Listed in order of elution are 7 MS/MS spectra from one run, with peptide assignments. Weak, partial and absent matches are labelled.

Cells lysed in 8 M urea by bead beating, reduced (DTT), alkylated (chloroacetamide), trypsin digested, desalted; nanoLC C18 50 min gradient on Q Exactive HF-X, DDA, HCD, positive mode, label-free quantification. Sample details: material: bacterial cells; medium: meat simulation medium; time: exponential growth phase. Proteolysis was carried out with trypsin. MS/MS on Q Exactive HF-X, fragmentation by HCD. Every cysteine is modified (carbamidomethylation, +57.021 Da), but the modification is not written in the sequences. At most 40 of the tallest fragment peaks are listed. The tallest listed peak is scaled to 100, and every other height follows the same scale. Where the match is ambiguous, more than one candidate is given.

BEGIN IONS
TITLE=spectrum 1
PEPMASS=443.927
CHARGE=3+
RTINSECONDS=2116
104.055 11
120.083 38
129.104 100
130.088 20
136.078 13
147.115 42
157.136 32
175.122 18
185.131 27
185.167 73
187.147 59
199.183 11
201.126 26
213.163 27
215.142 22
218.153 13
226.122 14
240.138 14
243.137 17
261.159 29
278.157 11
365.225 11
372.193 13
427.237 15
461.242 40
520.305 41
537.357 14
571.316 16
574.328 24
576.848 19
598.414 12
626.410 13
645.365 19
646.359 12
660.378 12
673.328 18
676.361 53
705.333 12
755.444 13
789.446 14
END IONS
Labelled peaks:
| m/z | ion |
|---|---|
| 129.104 | y1-18 |
| 147.115 | y1 |
| 461.242 | y4 |
| 157.136 | a2 |
| 261.159 | y2 |
| 185.131 | b2 |
| 574.328 | y5 |
| 130.088 | y1-17 |
| 645.365 | y6 |
| 571.316 | b5 |
| 755.444 | b7 |
| 372.193 | y3-18 |
First choice: LAEKEIALAENK isolated at M+1 (confidence 0.99)

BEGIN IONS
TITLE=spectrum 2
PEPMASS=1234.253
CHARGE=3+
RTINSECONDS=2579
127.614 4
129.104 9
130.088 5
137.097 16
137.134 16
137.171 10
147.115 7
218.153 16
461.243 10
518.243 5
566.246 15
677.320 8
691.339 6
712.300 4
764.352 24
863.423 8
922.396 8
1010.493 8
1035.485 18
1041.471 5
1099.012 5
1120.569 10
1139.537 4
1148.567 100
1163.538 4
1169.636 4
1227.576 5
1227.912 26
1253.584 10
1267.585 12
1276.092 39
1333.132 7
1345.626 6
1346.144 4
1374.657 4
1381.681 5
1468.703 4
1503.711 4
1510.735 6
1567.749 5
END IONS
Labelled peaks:
| m/z | ion |
|---|---|
| 1148.567 | b10 |
| 1227.912 | precursor-18^3+ |
| 764.352 | y7 |
| 1035.485 | b9 |
| 218.153 | y2 |
| 566.246 | b4 |
| 1267.585 | y22-18^2+ |
| 461.243 | y4 |
| 1253.584 | y11 |
| 1120.569 | a10 |
| 129.104 | y1-18 |
| 922.396 | b8 |
| 1010.493 | y9 |
| 863.423 | y8 |
| 677.320 | y6 |
| 147.115 | y1 |
| 1333.132 | y23^2+ |
| 1510.735 | y13 |
| 691.339 | y12^2+ |
| 1345.626 | b23^2+ |
| 518.243 | b9^2+ |
| 1567.749 | y28^2+ |
| 1099.012 | y19^2+ |
| 130.088 | y1-17 |
| 1381.681 | y12 |
| 1139.537 | y10 |
| 1163.538 | y20^2+ |
| 1503.711 | b13 |
| 1468.703 | b25^2+ |
| 1374.657 | b12 |
First choice: MRYDANGNLIPEENN(+0.98)QTEVEKNEFVSSENEAK isolated at M+1 (confidence 0.35); MRYDANGNLIPEEN(+0.98)NQTEVEKNEFVSSENEAK isolated at M+1 (confidence 0.25); MRYDANGNLIPEENNQTEVEKNEFVSSENEAK isolated at M+2 (confidence 0.20); MRYDANGNLIPEENNQ(+0.98)TEVEKNEFVSSENEAK isolated at M+1 (confidence 0.10)
The 1 Da shift has two readings: isotope or deamidation.

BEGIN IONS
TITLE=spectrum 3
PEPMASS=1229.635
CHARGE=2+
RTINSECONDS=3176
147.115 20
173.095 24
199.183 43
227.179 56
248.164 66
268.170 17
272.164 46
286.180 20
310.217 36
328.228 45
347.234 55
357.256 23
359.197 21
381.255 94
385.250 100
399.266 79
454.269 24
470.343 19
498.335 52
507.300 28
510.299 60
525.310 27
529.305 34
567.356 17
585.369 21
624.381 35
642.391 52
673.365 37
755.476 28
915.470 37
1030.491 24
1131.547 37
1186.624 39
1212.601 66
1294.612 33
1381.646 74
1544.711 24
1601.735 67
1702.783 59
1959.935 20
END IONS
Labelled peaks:
| m/z | ion |
|---|---|
| 385.250 | int(ITAV) |
| 381.255 | b4-18 |
| 399.266 | b4 |
| 1381.646 | y11 |
| 1601.735 | y13 |
| 248.164 | y2 |
| 510.299 | y4 |
| 1702.783 | y14 |
| 227.179 | b2 |
| 347.234 | y3 |
| 498.335 | b5 |
| 642.391 | b7 |
| 272.164 | int(TAV) |
| 328.228 | b3 |
| 199.183 | a2 |
| 1131.547 | y9 |
| 915.470 | y7 |
| 673.365 | y5 |
| 310.217 | b3-18 |
| 624.381 | b7-18 |
| 1294.612 | y10 |
| 755.476 | b8 |
| 1030.491 | y8 |
| 1544.711 | y12 |
| 173.095 | int(TA) |
| 585.369 | b6 |
| 359.197 | int(TAVS) |
| 1959.935 | y17 |
| 286.180 | int(ITA) |
| 147.115 | y1 |
| 470.343 | a5 |
| 567.356 | b6-18 |
| 268.170 | int(ITA-18) |
First choice: IITAVSGLTGYSYTDNQYYVTK isolated at M+1 (confidence 0.99)

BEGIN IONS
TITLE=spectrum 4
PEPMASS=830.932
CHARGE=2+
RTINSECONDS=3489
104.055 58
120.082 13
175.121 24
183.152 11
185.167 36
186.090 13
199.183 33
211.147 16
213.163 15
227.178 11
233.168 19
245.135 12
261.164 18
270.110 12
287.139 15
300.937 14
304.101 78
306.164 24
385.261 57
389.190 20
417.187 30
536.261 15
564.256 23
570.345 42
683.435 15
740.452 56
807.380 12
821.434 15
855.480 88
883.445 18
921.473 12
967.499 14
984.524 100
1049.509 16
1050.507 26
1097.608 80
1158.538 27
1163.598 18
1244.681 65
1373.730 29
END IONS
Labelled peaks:
| m/z | ion |
|---|---|
| 984.524 | y9 |
| 855.480 | y8 |
| 1097.608 | y10 |
| 304.101 | b3 |
| 1244.681 | y11 |
| 104.055 | Imm-M |
| 385.261 | y3 |
| 740.452 | y7 |
| 570.345 | y5 |
| 417.187 | b4 |
| 175.121 | y1 |
| 564.256 | b5 |
| 389.190 | a4 |
| 233.168 | int(LF-28) |
| 261.164 | int(LF) |
| 211.147 | int(PI) |
| 536.261 | a5 |
| 683.435 | y6 |
| 967.499 | y9-17 |
| 186.090 | int(GQ) |
| 120.082 | Imm-F |
| 245.135 | int(ML) |
| 183.152 | int(PI-28) |
First choice: GDMLFLEN(+0.98)GIGQPIR (confidence 0.99)

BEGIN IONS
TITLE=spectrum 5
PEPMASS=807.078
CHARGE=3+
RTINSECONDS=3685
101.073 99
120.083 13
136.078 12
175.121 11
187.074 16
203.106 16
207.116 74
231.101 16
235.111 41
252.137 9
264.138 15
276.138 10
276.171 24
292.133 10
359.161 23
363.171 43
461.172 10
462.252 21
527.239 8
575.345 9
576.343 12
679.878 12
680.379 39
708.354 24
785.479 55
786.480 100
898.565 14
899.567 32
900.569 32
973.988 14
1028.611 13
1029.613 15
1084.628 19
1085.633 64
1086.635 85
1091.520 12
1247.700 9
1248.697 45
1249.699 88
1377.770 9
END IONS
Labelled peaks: no ion series assigned
First choice: unidentified

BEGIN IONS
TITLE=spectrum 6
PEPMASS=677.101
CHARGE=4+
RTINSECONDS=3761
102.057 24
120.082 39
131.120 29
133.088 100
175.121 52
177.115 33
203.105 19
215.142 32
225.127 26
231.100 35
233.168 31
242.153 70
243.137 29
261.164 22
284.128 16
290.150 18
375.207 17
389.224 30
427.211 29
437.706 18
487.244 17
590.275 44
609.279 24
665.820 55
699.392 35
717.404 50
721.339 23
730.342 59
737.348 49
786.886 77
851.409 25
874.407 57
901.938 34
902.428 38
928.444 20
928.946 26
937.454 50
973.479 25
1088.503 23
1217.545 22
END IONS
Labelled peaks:
| m/z | ion |
|---|---|
| 786.886 | y12^2+ |
| 242.153 | b2 |
| 730.342 | y11^2+ |
| 874.407 | y6 |
| 665.820 | y10^2+ |
| 175.121 | y1 |
| 717.404 | b6 |
| 937.454 | y15^2+ |
| 737.348 | y5 |
| 590.275 | y4 |
| 120.082 | Imm-F |
| 699.392 | b6-18 |
| 231.100 | int(TE) |
| 901.938 | y14^2+ |
| 215.142 | int(TL) |
| 233.168 | int(FL-28) |
| 389.224 | b3 |
| 427.211 | y3 |
| 243.137 | int(EL) |
| 225.127 | b2-17 |
| 928.946 | y15-17^2+ |
| 973.479 | y7 |
| 851.409 | y13^2+ |
| 609.279 | y9^2+ |
| 102.057 | Imm-E |
| 721.339 | y11-18^2+ |
| 1088.503 | y8 |
| 1217.545 | y9 |
| 261.164 | int(FL) |
| 928.444 | y15-18^2+ |
| 203.105 | int(TE-28) |
| 290.150 | y2 |
| 437.706 | y6^2+ |
| 375.207 | int(FLN) |
| 487.244 | y7^2+ |
First choice: IQFLNTLATELELEDVHFYHDR isolated at M+2 (confidence 0.99)

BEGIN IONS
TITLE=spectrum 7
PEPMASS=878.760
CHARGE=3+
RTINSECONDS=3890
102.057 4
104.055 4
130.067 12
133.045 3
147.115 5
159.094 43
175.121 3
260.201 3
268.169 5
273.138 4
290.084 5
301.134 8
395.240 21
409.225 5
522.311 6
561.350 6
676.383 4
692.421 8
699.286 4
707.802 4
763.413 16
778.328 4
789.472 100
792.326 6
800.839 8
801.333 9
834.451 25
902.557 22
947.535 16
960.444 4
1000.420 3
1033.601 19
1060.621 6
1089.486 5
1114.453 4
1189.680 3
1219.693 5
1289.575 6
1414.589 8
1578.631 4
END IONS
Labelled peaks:
| m/z | ion |
|---|---|
| 789.472 | y7 |
| 159.094 | Imm-W |
| 902.557 | y8 |
| 395.240 | y7^2+ |
| 1033.601 | y9 |
| 1414.589 | b12 |
| 800.839 | b13^2+ |
| 301.134 | int(NW) |
| 692.421 | y6 |
| 792.326 | b13-17^2+ |
| 522.311 | y4 |
| 409.225 | y3 |
| 1219.693 | y10 |
| 268.169 | int(LPG) |
| 273.138 | int(NW-28) |
| 1114.453 | b10 |
| 102.057 | Imm-E |
| 699.286 | b12-17^2+ |
| 104.055 | Imm-M |
| 707.802 | b12^2+ |
| 175.121 | y1 |
| 1000.420 | b9 |
First choice: GTSDEIHMENWNWMLPGLIYAR isolated at M+1 (confidence 0.90)